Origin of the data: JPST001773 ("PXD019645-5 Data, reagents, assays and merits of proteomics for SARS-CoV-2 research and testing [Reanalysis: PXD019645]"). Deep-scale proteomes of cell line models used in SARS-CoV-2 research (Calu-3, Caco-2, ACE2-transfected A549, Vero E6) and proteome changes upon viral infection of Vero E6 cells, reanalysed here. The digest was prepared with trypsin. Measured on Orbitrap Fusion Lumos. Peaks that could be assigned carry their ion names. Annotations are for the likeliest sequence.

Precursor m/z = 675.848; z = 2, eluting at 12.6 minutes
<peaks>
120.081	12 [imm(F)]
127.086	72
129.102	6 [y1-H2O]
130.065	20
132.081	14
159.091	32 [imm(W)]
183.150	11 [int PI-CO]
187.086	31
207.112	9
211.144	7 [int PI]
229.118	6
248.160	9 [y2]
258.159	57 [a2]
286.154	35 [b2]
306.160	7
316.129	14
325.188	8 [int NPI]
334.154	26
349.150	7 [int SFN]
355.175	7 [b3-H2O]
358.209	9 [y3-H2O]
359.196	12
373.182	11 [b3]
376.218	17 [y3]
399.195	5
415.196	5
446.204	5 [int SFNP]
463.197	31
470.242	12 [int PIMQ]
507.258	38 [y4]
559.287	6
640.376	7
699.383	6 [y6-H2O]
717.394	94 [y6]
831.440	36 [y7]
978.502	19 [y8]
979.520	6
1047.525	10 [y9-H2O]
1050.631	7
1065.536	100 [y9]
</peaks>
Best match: VWSFNPIMQTK
Estimated confidence: confident
Modifications: none | Chemical formula: C63H95N15O16S | Monoisotopic mass: 1349.6802 Da | Bonds covered: 7 of 10 | Observed mass: 1349.681 Da | Order not shown by the fragments: V1-W2, P6-I7, T10-K11